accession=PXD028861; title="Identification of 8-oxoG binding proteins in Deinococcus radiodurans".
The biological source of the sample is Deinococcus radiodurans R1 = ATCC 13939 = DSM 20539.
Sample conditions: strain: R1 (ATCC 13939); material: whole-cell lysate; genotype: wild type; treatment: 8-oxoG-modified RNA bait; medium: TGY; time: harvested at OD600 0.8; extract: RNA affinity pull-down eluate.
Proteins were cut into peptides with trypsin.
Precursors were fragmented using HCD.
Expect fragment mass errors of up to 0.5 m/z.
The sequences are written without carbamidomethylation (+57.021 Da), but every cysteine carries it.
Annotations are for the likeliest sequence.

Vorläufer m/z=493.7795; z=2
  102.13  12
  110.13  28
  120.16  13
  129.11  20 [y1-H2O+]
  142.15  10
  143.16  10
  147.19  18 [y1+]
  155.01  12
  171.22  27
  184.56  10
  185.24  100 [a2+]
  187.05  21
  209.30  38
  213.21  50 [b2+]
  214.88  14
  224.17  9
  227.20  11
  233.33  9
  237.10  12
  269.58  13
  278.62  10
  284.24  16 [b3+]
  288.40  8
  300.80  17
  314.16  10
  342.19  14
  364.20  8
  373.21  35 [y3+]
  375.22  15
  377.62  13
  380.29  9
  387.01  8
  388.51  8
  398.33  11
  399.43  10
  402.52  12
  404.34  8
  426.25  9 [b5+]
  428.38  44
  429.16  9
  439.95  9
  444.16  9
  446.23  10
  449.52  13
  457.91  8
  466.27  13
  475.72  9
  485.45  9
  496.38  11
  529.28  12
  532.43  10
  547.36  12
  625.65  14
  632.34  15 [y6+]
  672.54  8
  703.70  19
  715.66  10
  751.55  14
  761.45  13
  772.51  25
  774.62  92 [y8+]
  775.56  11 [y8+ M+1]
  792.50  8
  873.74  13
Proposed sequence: VIAAASTPEK
Assignment confidence: 99%
Mods: none
Elemental formula: C43H75N11O15
Error: +0.0 ppm
Backbone bonds with an ion: 6 of 9
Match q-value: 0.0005
Source protein: NADPH quinone oxidoreductase, putative (DR_A0251, Q9RYQ7)
Residues: 179-188